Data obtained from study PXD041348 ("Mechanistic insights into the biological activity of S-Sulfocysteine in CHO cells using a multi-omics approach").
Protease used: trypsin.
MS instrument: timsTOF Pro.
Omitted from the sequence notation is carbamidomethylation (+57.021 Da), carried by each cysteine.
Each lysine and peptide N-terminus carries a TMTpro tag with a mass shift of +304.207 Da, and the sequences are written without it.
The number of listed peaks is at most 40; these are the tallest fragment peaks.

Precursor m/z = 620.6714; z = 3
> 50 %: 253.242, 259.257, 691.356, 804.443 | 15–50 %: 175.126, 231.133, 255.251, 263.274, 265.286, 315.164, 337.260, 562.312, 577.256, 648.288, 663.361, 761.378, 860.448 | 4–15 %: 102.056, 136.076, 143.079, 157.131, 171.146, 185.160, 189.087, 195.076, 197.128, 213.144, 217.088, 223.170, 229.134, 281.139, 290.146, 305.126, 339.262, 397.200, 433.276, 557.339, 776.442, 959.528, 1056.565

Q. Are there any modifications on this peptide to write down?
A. Nope.

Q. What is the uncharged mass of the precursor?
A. By the relation M = (m/z − 1.00728) × 3, M is 1858.992 Da.

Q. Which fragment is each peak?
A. 691.356 is b3, 804.443 is b4, 761.378 is y7, 860.448 is y8, 648.288 is y6, 663.361 is a3, 562.312 is b2, 577.256 is y5, 197.128 is PV internal, 102.056 is imm(E), 1056.565 is y10, 433.276 is b1, 290.146 is y2, 776.442 is a4

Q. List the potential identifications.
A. QEEIPVVIAASEDR
Chance of being right: 99%
Alternatives: none

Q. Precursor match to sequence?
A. Against the calculated m/z of 620.6726, the error is -2.0 ppm.

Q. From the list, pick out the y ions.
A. y2, y5, y6, y7, y8 and y10.

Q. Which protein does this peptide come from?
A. Glycosyltransferase 8 domain-containing protein 1 (Glt8d1, A0A9J7F1L5), residues 63 to 76; the same sequence is also encoded elsewhere (other genes: 1).

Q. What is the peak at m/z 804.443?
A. Ion: b4. m/z: 804.443. Corresponds to the first 4 residues (QEEI), charge 1+.